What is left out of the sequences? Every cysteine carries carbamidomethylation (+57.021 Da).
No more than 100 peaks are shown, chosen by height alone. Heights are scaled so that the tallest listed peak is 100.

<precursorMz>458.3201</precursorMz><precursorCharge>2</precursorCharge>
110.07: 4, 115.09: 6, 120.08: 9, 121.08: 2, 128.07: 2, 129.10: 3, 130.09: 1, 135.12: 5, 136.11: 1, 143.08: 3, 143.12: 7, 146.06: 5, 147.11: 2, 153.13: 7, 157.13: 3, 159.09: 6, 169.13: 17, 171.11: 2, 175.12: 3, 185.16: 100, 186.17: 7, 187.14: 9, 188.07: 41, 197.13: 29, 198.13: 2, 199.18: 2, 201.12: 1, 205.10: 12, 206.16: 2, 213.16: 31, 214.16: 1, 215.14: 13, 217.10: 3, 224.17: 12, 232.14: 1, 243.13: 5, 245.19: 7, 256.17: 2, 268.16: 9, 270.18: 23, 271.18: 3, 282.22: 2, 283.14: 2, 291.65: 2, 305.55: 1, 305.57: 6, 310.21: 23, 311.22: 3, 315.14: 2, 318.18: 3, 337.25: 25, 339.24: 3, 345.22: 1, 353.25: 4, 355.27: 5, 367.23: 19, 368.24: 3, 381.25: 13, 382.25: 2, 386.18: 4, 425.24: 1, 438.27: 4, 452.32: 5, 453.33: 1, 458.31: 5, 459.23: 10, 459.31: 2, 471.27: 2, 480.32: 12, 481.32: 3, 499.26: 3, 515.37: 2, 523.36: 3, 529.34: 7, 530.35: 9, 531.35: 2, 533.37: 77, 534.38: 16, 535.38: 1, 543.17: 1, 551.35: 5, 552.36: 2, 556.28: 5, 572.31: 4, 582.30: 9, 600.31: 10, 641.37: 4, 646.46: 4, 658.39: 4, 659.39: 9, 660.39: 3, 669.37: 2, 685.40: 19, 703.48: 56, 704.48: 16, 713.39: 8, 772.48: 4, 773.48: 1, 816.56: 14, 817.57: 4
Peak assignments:
153.13 y(1)
224.17 y(2)
337.25 y(3)
533.37 y(5)
646.46 y(6)
703.48 y(7)
816.56 y(8)
213.16 b(2)
270.18 b(3)
480.32 b(5)
135.12 y(1)-H2O
136.11 y(1)-NH3
206.16 y(2)-H2O
185.16 a(2)
452.32 a(5)
143.12 int(LG-CO)
169.13 int(PV-CO)
171.11 int(LG)
197.13 int(PV)
268.16 int(GIP)
310.21 int(IPV)
367.23 int(GIPV)
381.25 int(LGIP)
186.17 a(2) M+1
198.13 int(PV) M+1
214.16 b(2) M+1
271.18 b(3) M+1
311.22 int(IPV) M+1
368.24 int(GIPV) M+1
382.25 int(LGIP) M+1
453.33 a(5) M+1
481.32 b(5) M+1
534.38 y(5) M+1
535.38 y(5) M+2
704.48 y(7) M+1
817.57 y(8) M+1
Plausible peptides:
#1 VLGIPVIAK[+6.0201] - 99%
Mods: a heavy SILAC label on K9 | Elemental formula: C38[13C]6H80N10O10 | Explained intensity: 63% | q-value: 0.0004 | From protein: Titin (Ttn, A2ASS6) | Order taken from the database: none

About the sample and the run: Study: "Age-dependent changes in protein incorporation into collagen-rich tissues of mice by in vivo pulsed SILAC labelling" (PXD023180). The material is from Mus musculus. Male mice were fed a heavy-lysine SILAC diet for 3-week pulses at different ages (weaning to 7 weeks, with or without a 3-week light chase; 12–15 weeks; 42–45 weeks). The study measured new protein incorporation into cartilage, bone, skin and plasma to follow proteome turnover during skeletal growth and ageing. Sample details: treatment: pulsed SILAC heavy lysine diet. The digestion used trypsin. The method of fragmentation was HCD.